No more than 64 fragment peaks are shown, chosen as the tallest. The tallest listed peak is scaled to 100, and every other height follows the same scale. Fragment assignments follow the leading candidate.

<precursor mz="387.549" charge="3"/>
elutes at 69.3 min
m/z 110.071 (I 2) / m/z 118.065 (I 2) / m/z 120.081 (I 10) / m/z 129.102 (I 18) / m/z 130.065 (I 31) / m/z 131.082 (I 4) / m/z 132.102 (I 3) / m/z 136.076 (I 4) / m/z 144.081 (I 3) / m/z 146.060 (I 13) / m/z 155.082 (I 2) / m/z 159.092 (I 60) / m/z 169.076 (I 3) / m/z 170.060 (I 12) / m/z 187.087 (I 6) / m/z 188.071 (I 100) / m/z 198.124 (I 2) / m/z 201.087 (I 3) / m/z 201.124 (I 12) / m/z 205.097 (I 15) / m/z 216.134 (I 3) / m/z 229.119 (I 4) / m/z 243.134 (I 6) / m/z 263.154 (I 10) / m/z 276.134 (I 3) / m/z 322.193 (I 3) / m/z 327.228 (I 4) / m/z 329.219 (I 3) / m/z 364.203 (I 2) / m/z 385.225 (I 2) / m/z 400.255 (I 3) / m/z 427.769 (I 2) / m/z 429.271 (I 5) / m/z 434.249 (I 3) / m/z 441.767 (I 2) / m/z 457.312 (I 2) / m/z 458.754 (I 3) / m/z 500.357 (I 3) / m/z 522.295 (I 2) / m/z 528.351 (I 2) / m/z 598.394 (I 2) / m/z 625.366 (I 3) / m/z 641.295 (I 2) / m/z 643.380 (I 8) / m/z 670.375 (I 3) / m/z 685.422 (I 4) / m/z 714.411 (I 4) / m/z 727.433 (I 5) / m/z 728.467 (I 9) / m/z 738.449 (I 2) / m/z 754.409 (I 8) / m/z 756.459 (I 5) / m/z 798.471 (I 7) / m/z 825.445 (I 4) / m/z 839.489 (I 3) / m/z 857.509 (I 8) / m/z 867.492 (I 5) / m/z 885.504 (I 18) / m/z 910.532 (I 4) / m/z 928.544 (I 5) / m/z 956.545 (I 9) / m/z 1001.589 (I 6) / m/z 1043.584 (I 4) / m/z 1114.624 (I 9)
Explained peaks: 205.10 y(1); 276.13 y(2); 528.35 b(5); 643.38 b(6); 322.19 b(6)^2; 756.46 b(7); 885.50 b(8); 956.55 b(9); 187.09 y(1)-18; 625.37 b(6)-18; 738.45 b(7)-18; 867.49 b(8)-18; 434.25 b(8)-18^2; 131.08 a(2); 500.36 a(5); 728.47 a(7); 857.51 a(8); 928.54 a(9); 457.31 int SKKL; 159.09 immonium W
Putative peptide: ASKKLDLEAW [firm]
Formula: C53H85N13O16
Calculated mass: 1159.6237 Da
Share of listed intensity explained: 34%
Bond coverage: 5 of 9
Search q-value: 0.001
Taxon: Homo sapiens
Observed mass: 1159.625 Da
Residues the ladder does not order: A1-L5

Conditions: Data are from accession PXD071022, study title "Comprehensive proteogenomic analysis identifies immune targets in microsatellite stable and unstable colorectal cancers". The sample was obtained from Homo sapiens. The sample: material: primary tumor tissue (colon); clinical group: colorectal adenocarcinoma; extract: HLA class I peptides (W6/32 immunoprecipitation). The spectra come from peptides that were not subjected to protease digestion. These spectra were measured on Orbitrap Ascend.